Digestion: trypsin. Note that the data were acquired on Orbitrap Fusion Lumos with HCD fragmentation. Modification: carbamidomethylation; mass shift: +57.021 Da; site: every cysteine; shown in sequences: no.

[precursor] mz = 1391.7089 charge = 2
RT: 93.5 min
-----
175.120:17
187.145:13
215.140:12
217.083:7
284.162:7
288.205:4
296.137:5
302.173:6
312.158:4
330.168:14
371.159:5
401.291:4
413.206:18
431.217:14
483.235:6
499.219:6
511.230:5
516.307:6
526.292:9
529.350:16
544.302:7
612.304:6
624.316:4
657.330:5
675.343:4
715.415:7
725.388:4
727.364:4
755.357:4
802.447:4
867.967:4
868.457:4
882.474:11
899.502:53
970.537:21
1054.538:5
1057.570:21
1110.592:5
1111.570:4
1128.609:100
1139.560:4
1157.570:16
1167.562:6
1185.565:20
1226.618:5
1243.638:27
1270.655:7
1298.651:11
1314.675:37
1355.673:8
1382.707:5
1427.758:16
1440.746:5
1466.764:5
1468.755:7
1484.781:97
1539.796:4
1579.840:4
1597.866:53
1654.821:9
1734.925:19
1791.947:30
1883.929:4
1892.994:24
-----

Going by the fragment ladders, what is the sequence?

The precursor is at m/z 1391.7089, its charge is 2+, and its neutral mass is 2781.403 Da.

We read the y series from the C-terminus, starting from water plus a proton (19.018):
y1 175.120: +156.102 = R
y2 288.205: +113.085 = L/I
y3 401.291: +113.086 = L/I
y4 529.350: +128.059 = Q
y(n) 715.415: +186.065 = a gap that fits W, or A + D, or E + G (order open)
y(n) 802.447: +87.032 = S
y(n) 899.502: +97.055 = P
y(n) 970.537: +71.035 = A
y(n) 1057.570: +87.033 = S
y(n) 1128.609: +71.039 = A
y(n) 1243.638: +115.029 = a gap consistent with D
y(n) 1314.675: +71.037 = A
y(n) 1427.758: +113.083 = L/I
y(n) 1484.781: +57.023 = G
y(n) 1597.866: +113.085 = L/I
y(n) 1734.925: +137.059 = H
y(n) 1791.947: +57.022 = G
y(n) 1892.994: +101.047 = T
Remainder from the last y ion to MH+: 889.42 = an unassigned stretch

b-ion series, N-terminus onward, starting at 1.007 (a proton):
b2 215.140: +214.133 = a gap that fits L/I + T (order open)
b3 302.173: +87.033 = S
b4 431.217: +129.044 = E
b5 544.302: +113.085 = L/I
b6 675.343: +131.041 = M
b(n) 1185.565: +510.222 = an unassigned stretch
b(n) 1298.651: +113.086 = L/I
b(n) 1355.673: +57.022 = G
b(n) 1468.755: +113.082 = L/I
b(n) 1539.796: +71.041 = A
b(n) 1654.821: +115.025 = a gap consistent with D
b(n) 1883.929: +229.108 = a gap that fits Q + T (order open)

The complement of y 1892.994 lies 215.08 from b 675.343: a gap that fits N + T, or Q + S (order open)

Partial sequence: <gap 214.133>SELM<gap 215.08>TGHLGLA<gap 115.025>ASAPS<gap 186.065>QLLR. I and L are not distinguished.

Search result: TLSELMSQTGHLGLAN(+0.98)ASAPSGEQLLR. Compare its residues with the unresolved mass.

TL weighs 214.132, for the gap of 214.133.
SQ weighs 215.091, for the gap of 215.08.
N(+0.98) weighs 115.027, for the gap of 115.025.
GE weighs 186.064, for the gap of 186.065.
The peptide's calculated mass is 2781.397 Da.

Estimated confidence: 99%
Interpreted peaks: 1128.609 = y11, 1484.781 = y15, 1597.866 = y16, 899.502 = y8, 1314.675 = y13, 1791.947 = y18, 1243.638 = y12, 1892.994 = y19, 1057.570 = y10, 970.537 = y9, 1185.565 = b11, 1734.925 = y17, 413.206 = b4-H2O, 175.120 = y1, 529.350 = y4, 1427.758 = y14, 1157.570 = a11, 431.217 = b4, 330.168 = LSE internal, 187.145 = a2, 215.140 = b2, 882.474 = y8-NH3, 1298.651 = b12, 1654.821 = b16, 526.292 = b5-H2O, 1355.673 = b13, 1468.755 = b14, 217.083 = SE internal, 544.302 = b5, 284.162 = b3-H2O, 715.415 = y6, 1270.655 = a12, 516.307 = a5, 302.173 = b3, 612.304 = PSGEQL internal, 1167.562 = b11-H2O, 499.219 = PSGEQ internal, 1466.764 = y15-H2O, 1110.592 = y11-H2O, 1226.618 = y12-NH3, 657.330 = b6-H2O, 296.137 = TGH internal, 1382.707 = prec-H2O++, 1054.538 = y21++, 371.159 = PSGE internal, 312.158 = LSE-H2O internal, 1883.929 = b19, 401.291 = y3, 802.447 = y7, 867.967 = y17++, 1539.796 = b15, 288.205 = y2, 675.343 = b6